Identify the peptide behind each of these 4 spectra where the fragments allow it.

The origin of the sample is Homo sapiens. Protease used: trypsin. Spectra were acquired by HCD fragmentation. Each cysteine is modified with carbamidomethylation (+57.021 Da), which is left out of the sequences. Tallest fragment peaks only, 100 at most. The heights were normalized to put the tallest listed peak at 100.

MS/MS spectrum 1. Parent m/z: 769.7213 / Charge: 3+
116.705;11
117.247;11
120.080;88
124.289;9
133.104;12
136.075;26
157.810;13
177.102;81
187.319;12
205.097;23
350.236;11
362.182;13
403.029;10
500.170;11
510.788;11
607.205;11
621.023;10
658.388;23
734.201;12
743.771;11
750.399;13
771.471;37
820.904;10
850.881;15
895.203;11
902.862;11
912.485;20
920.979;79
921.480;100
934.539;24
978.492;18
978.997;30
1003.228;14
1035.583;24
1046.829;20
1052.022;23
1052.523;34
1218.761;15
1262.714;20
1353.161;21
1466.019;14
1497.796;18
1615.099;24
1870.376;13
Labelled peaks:
imm. F 120.08
imm. Y 136.08
a2 177.10
b2 205.10
y5 658.39
y6 771.47
y15^2+ 920.98
y15^2+ iso1 921.48
y7 934.54
y16^2+ 978.49
y16^2+ iso1 979.00
y8 1035.58
y17^2+ 1052.02
y17^2+ iso1 1052.52
y10 1262.71
Assignment: GFFDPNTHENLTYLQLLER (70%); GFFDPNTHENLTYLQ[+0.9840]LLQR (10%); GFFDPNTHENLTYLQLLQ[+0.9840]R (10%)

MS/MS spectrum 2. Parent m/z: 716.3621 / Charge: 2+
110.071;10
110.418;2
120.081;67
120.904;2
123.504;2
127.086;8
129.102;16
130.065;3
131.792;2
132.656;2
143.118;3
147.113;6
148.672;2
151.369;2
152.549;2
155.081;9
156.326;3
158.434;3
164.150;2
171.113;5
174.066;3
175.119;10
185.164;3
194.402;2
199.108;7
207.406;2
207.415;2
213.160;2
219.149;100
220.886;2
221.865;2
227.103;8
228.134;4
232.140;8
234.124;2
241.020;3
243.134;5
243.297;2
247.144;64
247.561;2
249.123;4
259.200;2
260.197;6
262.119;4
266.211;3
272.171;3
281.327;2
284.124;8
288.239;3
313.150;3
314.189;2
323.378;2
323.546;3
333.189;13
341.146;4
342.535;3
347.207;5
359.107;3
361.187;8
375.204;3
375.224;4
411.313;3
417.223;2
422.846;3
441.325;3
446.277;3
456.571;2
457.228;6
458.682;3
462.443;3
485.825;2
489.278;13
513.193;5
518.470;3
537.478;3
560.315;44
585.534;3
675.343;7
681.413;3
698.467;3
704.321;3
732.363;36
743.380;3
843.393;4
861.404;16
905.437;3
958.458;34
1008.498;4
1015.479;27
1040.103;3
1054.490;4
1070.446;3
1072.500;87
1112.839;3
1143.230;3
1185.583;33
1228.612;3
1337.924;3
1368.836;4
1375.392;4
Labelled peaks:
imm. F 120.08
internal GP-CO 127.09
internal IG-CO 143.12
internal GP 155.08
internal IG 171.11
y1 175.12
internal VI-CO 185.16
internal PQ[+0.9840]-CO 199.11
internal VI 213.16
a2 219.15
internal PQ[+0.9840] 227.10
internal IGG 228.13
y2 232.14
b2 247.14
internal GPQ[+0.9840] 284.12
y3 333.19
internal GGPQ[+0.9840] 341.15
y5 489.28
y6 560.32
y7 675.34
y8 732.36
y9-H2O 843.39
y9 861.40
y10 958.46
y11 1015.48
y12-H2O 1054.49
y12 1072.50
y13 1185.58
Assignment: FVIGGPQ[+0.9840]GDAGVTGR (99%)

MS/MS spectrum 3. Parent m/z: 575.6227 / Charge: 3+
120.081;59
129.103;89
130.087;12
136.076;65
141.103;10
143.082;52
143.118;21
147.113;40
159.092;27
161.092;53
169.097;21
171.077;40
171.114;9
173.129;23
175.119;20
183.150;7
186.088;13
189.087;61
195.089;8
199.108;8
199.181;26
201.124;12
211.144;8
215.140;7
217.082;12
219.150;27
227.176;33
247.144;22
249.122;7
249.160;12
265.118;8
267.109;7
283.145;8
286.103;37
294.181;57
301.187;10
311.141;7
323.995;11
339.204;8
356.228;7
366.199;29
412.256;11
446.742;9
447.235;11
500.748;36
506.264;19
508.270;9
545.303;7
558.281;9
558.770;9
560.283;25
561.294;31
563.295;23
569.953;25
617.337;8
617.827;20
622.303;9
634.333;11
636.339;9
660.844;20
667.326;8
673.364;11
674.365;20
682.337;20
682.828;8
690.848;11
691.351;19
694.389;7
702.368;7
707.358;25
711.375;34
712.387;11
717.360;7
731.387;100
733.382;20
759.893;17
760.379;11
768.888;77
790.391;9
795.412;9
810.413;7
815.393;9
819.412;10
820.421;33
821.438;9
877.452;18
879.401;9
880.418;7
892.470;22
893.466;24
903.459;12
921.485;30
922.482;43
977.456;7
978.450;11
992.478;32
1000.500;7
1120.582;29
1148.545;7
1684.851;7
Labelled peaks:
imm. F 120.08
y1-H2O 129.10
y1-NH3 130.09
y1 147.11
a2 161.09
b2-H2O 171.08
b2 189.09
b3-H2O 286.10
y2 294.18
b10-H2O^2+ 500.75
y4 560.28
prec-NH3^3+ 569.95
y10^2+ 617.34
y11^2+ 660.84
y12-H2O^2+ 702.37
y5 707.36
y12^2+ 711.38
b7 733.38
y13-H2O^2+ 759.89
y13-NH3^2+ 760.38
y13^2+ 768.89
y14-H2O^2+ 810.41
y14^2+ 819.41
y6 820.42
y7 877.45
y8 992.48
b10-H2O 1000.50
y9 1120.58
b11-NH3 1148.55
Assignment: STDTSLKDGLFHEFK (99%)

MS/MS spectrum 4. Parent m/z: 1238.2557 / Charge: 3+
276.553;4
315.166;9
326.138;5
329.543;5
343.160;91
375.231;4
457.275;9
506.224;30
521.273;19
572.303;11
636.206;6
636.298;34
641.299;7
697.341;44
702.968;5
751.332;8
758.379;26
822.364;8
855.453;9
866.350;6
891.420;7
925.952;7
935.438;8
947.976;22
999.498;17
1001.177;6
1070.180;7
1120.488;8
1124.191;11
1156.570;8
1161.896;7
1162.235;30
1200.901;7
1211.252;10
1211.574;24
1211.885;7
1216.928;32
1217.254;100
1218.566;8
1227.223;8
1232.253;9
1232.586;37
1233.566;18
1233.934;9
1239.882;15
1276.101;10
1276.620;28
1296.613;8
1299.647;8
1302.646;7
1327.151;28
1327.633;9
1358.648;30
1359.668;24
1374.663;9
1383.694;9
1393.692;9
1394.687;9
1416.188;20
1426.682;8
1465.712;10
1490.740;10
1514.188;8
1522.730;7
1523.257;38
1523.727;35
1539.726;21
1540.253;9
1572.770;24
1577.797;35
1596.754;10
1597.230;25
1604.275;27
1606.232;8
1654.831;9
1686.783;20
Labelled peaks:
a3 315.17
b3-NH3 326.14
b3 343.16
y5-CH4SO 457.28
b4 506.22
y5 521.27
y6-CH4SO 572.30
y6 636.30
y7 751.33
y8 822.36
y9 935.44
y18^2+ 947.98
y31^3+ 1161.90
prec-CH4SO^3+ 1216.93
prec-CH4SO^3+ iso1 1217.25
prec-H2O^3+ 1232.25
prec-NH3^3+ 1232.59
b21^2+ 1276.10
y13 1299.65
y25^2+ 1358.65
y27^2+ 1465.71
y28-CH4SO^2+ 1490.74
y28^2+ 1522.73
y16-CH4SO 1577.80
b28^2+ 1596.75
y29^2+ 1604.28
b14-NH3 1686.78
Assignment: NDLYYNTITNFSEKDRPENVHGGILADDM[+15.9949]GLGK (90%)